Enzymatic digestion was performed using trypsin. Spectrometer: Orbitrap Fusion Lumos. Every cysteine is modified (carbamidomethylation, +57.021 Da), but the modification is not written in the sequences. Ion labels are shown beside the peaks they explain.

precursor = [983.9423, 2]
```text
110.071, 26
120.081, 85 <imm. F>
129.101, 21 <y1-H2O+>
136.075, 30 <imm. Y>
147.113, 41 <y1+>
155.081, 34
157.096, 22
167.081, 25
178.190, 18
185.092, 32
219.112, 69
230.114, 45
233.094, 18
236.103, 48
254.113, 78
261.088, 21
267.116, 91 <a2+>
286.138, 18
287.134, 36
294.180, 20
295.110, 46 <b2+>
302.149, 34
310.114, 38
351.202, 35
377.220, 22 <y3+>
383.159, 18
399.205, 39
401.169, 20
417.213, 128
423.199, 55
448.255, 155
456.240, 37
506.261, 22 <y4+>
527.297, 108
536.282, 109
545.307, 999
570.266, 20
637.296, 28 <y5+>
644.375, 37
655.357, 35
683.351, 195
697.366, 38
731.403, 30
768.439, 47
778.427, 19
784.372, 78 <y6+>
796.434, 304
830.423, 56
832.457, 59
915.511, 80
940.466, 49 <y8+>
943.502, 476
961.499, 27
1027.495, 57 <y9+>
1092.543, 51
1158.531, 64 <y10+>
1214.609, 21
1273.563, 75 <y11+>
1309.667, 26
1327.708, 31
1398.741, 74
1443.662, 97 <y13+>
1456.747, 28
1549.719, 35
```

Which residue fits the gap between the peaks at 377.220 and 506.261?
Measured gap 129.041 versus residue mass 129.043: a match to glutamate (E).

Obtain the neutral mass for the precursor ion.
The value is 1965.870 Da, the product of (m/z − 1.00728) and 2.

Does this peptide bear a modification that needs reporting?
No reportable modification.

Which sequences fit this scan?
YMTQGLDMSGVFMEMVK - 0.99

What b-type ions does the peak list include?
b2.

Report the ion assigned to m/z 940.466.
What appears at m/z 940.466 is y8+, namely the last 8 residues (GVFMEMVK), charge 1+.

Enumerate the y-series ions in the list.
y1, y3, y4, y5, y6, y8, y9, y10, y11 and y13.